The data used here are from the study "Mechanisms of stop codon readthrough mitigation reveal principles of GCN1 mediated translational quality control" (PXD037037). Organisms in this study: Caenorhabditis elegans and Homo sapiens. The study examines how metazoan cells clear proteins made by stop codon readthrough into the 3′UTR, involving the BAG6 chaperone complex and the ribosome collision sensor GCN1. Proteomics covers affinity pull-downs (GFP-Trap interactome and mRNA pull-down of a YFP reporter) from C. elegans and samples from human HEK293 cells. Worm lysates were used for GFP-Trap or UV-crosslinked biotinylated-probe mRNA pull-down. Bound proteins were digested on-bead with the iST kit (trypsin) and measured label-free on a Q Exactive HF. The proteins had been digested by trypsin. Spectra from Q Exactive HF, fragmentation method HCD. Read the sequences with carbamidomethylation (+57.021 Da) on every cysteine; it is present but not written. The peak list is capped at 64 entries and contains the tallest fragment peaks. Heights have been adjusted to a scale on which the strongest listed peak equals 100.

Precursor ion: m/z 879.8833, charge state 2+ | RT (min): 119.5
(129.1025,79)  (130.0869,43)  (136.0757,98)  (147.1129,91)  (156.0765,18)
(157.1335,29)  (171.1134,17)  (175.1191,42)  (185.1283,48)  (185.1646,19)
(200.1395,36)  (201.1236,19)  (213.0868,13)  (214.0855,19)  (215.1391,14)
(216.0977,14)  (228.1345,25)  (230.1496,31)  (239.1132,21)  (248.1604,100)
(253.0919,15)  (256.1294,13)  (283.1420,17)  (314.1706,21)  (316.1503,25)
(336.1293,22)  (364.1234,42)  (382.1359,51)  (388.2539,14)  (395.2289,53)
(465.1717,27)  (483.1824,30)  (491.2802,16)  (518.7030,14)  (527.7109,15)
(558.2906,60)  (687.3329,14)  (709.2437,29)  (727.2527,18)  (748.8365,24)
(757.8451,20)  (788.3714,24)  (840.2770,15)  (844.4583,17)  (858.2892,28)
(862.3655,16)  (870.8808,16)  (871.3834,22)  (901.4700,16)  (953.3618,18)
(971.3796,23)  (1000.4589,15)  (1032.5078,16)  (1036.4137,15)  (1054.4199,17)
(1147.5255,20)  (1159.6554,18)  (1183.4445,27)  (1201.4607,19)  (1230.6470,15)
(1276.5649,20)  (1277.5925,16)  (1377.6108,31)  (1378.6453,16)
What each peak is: y1 +K = 147.1129, y2 +T = 248.1604, y3 +F = 395.2289, y4 +Y = 558.2906, y5 +E = 687.3329, y6 +T = 788.3714, y7 +L = 901.4700, y8 +M = 1032.5078, y9 +D = 1147.5255, y10 +E = 1276.5649, y11 +T = 1377.6108, y12++ +H = 757.8451, b3 +EDH = 382.1359, b4 +T = 483.1824, b6 +ED = 727.2527, b7 +M = 858.2892, b8 +L = 971.3796, b10 +TE = 1201.4607, y1-H2O = 129.1025, y1-NH3 = 130.0869, y2-H2O = 230.1496, y12-H2O++ = 748.8365, b3-H2O = 364.1234, b4-H2O = 465.1717, b6-H2O = 709.2437, b7-H2O = 840.2770, b8-H2O = 953.3618, b9-H2O = 1054.4199, b9-H2O++ = 527.7109, b10-H2O = 1183.4445, p-H2O++ = 870.8808, internal-LT = 215.1391, internal-HT = 239.1132, internal-DH = 253.0919, Y immonium = 136.0757, p-H2O++ 13C = 871.3834
ID: EDHTEDMLTEYFTK
Estimated confidence: 0.99
Monoisotopic mass: 1757.7454 Da | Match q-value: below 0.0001 | Protein match: Heterogeneous nuclear ribonucleoprotein A1 (hrpa-1, Q22037) | Protein positions: 123-136 | Observed mass: 1757.752 Da